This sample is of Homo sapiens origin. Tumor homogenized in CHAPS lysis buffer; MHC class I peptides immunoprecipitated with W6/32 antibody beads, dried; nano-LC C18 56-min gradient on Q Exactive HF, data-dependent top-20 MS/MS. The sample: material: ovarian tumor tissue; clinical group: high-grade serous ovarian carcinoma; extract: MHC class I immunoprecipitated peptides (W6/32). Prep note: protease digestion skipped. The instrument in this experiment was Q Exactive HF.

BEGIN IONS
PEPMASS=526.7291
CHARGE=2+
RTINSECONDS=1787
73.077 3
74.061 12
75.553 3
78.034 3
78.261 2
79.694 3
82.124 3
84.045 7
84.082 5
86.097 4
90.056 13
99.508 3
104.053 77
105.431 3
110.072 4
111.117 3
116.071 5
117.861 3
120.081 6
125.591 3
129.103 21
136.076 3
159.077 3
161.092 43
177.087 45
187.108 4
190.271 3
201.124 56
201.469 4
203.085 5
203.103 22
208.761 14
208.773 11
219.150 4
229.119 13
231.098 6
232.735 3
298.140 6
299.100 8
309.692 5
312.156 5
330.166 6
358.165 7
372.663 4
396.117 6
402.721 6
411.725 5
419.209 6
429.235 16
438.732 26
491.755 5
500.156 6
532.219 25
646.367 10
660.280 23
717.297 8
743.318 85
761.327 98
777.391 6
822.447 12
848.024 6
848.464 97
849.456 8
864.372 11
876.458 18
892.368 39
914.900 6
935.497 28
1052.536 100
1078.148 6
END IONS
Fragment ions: y1 +A at 90.056; y2 +A at 161.092; b4 at 532.219; b5 +Q at 660.280; b6 +T at 761.327; b7 +M at 892.368; b6-H2O at 743.318; a7 at 864.372; immonium T at 74.061; immonium E-H2O at 84.045; immonium M at 104.053
Likeliest peptide: REMDQTMAA (99%)
Calculated monoisotopic mass: 1051.4427 Da | Precursor error: +0.9 ppm | Intensity explained: 38% | Cleavages seen: 5 of 8 | Organism: Homo sapiens | Precursor neutral mass: 1051.444 Da | Order taken from the database: R1-D4